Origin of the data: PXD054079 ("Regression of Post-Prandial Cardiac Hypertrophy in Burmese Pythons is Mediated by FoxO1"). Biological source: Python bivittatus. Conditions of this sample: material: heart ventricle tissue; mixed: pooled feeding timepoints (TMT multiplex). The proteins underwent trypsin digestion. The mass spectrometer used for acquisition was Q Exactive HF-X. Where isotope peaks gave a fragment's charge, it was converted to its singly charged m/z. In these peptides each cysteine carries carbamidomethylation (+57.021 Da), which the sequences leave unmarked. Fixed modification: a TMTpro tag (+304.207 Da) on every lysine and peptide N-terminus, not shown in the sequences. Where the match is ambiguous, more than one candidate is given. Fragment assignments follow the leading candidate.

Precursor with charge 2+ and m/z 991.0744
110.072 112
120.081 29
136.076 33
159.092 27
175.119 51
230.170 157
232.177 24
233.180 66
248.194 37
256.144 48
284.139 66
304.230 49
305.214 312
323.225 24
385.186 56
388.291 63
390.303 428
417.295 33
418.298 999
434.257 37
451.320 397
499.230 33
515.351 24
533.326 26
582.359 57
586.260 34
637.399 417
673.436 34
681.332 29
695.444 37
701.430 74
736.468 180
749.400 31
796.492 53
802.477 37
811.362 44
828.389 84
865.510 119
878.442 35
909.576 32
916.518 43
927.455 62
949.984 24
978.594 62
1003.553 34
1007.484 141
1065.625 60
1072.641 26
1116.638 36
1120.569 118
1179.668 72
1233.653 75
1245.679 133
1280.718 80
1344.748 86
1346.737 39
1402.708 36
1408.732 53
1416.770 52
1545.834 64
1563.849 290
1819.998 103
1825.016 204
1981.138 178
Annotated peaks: {"451.320": "y1 +K", "637.399": "y2 +W", "736.468": "y3 +V", "865.510": "y4 +E", "978.594": "y5 +L", "1065.625": "y6 +S", "1179.668": "y7 +N", "1280.718": "y8 +T", "1563.849": "y10 +PW", "418.298": "b1 +L", "515.351": "b2 +P", "701.430": "b3 +W", "802.477": "b4 +T", "916.518": "b5 +N", "1003.553": "b6 +S", "1116.638": "b7 +L", "1245.679": "b8 +E", "1344.748": "b9 +V", "1545.834": "y10-H2O", "390.303": "a1", "673.436": "a3", "1981.138": "prec", "256.144": "int. PW-CO", "284.139": "int. PW", "385.186": "int. PWT", "499.230": "int. PWTN", "586.260": "int. PWTNS", "159.092": "W immonium", "305.214": "cleaved tag"}
Best candidate: LPWTNSLEVWK
Certainty: 99%
PTMs: only the fixed ones; Elemental formula: C82[13C]14H147N17[15N]4O23; Theoretical neutral mass: 1980.1330 Da; Precursor error: +0.6 ppm; Matched intensity: 68%; Backbone bonds with an ion: 10 of 10; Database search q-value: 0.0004; Taxon: Python bivittatus; Observed mass: 1980.134 Da; Residues whose order the peaks leave open: none